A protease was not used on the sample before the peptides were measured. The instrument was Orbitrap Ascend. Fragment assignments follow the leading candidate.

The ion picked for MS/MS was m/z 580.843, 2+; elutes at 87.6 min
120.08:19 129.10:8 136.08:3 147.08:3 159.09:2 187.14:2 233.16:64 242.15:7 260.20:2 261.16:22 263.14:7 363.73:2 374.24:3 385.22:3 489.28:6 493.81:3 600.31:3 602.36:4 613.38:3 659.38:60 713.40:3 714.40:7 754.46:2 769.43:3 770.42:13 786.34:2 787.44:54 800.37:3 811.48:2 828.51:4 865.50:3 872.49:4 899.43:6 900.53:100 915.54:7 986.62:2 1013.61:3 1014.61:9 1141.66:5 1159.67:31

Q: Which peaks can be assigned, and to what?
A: y2 +GA at 147.08; y5 +RSV at 489.28; y6 +L at 602.36; y7 +G at 659.38; y8 +Q at 787.44; y9 +I at 900.53; y10 +I at 1013.61; b2 +FI at 261.16; b3 +I at 374.24; b7 at 828.51; b8 +S at 915.54; b9 +V at 1014.61; y8-H2O at 769.43; y8-NH3 at 770.42; y8-H2O++ at 385.22; b7-NH3 at 811.48; a2 at 233.16; a9 at 986.62; IQ internal at 242.15; imm F at 120.08

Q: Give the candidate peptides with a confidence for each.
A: FIIQGLRSVGA - firm, 99%

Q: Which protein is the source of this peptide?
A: HLA class II histocompatibility antigen, DQ alpha 2 chain (HLA-DQA2, P01906), residues 238 to 248.

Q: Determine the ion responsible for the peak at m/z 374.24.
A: The identity of the m/z 374.24 peak is b3: the first 3 residues (FII), charge 1+.

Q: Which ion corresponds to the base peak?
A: The ion y9 accounts for m/z 900.53: the last 9 residues (IQGLRSVGA), charge 1+.